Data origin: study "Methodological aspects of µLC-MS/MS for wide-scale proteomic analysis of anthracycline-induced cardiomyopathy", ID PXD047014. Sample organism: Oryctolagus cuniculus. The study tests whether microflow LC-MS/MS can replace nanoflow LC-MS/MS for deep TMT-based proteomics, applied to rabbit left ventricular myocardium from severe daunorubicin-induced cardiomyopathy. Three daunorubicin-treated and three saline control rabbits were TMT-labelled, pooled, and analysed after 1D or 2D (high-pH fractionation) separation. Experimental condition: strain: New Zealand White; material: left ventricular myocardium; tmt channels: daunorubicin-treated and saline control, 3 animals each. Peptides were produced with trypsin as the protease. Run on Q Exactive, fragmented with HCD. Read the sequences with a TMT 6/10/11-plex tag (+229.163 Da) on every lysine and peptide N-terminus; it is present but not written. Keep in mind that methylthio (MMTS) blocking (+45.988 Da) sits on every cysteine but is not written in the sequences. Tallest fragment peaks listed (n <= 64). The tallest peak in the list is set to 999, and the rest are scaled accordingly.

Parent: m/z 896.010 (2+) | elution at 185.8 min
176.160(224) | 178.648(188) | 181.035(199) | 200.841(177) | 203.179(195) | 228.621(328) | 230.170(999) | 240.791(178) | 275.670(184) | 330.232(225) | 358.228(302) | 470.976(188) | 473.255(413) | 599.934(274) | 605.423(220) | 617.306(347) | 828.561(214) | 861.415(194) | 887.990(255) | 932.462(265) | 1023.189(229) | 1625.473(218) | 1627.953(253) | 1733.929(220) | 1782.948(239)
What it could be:
* QDGSPFALEQLK [probable]
Molecular formula: C75[13C]8H133N17[15N]2O24 | From protein: 3-hydroxyisobutyryl-CoA hydrolase (HIBCH, A0A5F9C9G5) | Residues the ladder does not order: G3-S4, P5-F6, L8-K12
Ion assignments:
176.160(224) "?" | 178.648(188) "?" | 181.035(199) "?" | 200.841(177) "?" | 203.179(195) "?" | 228.621(328) "?" | 230.170(999) "whole tag" | 240.791(178) "?" | 275.670(184) "?" | 330.232(225) "a1" | 358.228(302) "b1" | 470.976(188) "?" | 473.255(413) "b2" | 599.934(274) "?" | 605.423(220) "?" | 617.306(347) "b4" | 828.561(214) "?" | 861.415(194) "b6" | 887.990(255) "?" | 932.462(265) "b7" | 1023.189(229) "?" | 1625.473(218) "?" | 1627.953(253) "?" | 1733.929(220) "?" | 1782.948(239) "?"